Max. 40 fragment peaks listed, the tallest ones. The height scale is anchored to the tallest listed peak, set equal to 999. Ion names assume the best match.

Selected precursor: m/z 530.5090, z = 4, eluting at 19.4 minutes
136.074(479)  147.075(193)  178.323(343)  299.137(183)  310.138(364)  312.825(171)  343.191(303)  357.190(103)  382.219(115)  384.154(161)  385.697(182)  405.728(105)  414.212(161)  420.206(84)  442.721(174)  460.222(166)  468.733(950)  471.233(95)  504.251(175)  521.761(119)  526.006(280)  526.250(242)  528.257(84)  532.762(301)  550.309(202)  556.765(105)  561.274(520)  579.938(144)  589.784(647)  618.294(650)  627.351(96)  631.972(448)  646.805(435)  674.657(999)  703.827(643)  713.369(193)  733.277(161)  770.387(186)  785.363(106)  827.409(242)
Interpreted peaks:
| m/z | ion |
|---|---|
| 420.206 | y8²⁺ |
| 468.733 | y9²⁺ |
| 312.825 | y9³⁺ |
| 504.251 | y10²⁺ |
| 532.762 | y11²⁺ |
| 561.274 | y12²⁺ |
| 589.784 | y13²⁺ |
| 618.294 | y14²⁺ |
| 646.805 | y15²⁺ |
| 703.827 | y17²⁺ |
| 785.363 | y18²⁺ |
| 579.938 | y20³⁺ |
| 631.972 | y21³⁺ |
| 674.657 | y22³⁺ |
| 382.219 | b3 |
| 550.309 | b5 |
| 713.369 | b6 |
| 357.190 | b6²⁺ |
| 770.387 | b7 |
| 385.697 | b7²⁺ |
| 827.409 | b8 |
| 414.212 | b8²⁺ |
| 442.721 | b9²⁺ |
| 471.233 | b10²⁺ |
| 528.257 | b12²⁺ |
| 556.765 | b13²⁺ |
| 460.222 | y9-NH3²⁺ |
| 526.006 | prec-H2O⁴⁺ |
| 526.250 | prec-NH3⁴⁺ |
| 136.074 | imm Y |
Match: PQRPAYGGGGGGGAPSGYGSGRR
Confidence: 99%
Mods: none; Formula: C88H135N33O29; Theoretical neutral mass: 2118.0103 Da; Explained intensity: 82%; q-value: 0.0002; Neutral mass: 2118.007 Da

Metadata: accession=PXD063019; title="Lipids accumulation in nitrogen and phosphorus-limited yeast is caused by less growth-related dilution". Species in the dataset: Yarrowia lipolytica and Rhodotorula toruloides. The sample: strain: IFO0880; material: cells; method: label-free data-dependent acquisition, Orbitrap Fusion Lumos. Enzyme used for proteolysis: trypsin. Method used for fragmentation: HCD.